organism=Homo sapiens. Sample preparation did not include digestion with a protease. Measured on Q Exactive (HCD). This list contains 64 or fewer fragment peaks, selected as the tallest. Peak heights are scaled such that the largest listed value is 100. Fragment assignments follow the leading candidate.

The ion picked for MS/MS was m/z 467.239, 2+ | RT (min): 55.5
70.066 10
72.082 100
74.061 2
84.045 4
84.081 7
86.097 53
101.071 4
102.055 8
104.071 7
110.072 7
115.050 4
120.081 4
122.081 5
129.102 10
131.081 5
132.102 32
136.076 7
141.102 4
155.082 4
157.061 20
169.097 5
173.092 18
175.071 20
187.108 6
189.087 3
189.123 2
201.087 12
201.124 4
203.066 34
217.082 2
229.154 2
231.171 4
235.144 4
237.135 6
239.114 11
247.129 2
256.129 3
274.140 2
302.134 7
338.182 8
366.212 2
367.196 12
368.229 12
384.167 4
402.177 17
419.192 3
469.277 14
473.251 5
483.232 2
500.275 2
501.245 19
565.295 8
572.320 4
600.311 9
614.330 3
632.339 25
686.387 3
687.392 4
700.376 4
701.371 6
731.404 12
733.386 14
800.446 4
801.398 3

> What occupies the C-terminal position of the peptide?
Leucine or isoleucine (L/I).

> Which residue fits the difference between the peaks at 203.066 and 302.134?
The step is 99.068; valine (V) has residue mass 99.068 and matches it.

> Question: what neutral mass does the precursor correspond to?
Subtract 1.00728 from the m/z and multiply the result by 2: 932.463 Da.

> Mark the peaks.
132.102 (y1 +L), 231.171 (y2 +V), 368.229 (y3 +H), 469.277 (y4 +T), 235.144 (y4^2+), 632.339 (y5 +Y), 731.404 (y6 +V), 366.212 (y6^2+), 203.066 (b2 +SD), 302.134 (b3 +V), 614.330 (y5-H2O), 175.071 (a2), 274.140 (a3), 237.135 (int. HV), 239.114 (int. TH), 338.182 (int. THV), 384.167 (int. YTH-H2O), 402.177 (int. YTH), 501.245 (int. VYTH), 72.082 (imm V), 74.061 (imm T), 86.097 (imm L/I), 110.072 (imm H), 136.076 (imm Y)

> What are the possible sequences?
{"SDVYTHVL": "confident, 99%"}

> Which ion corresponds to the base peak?
Ion imm V is the peak at m/z 72.082: the immonium ion of valine.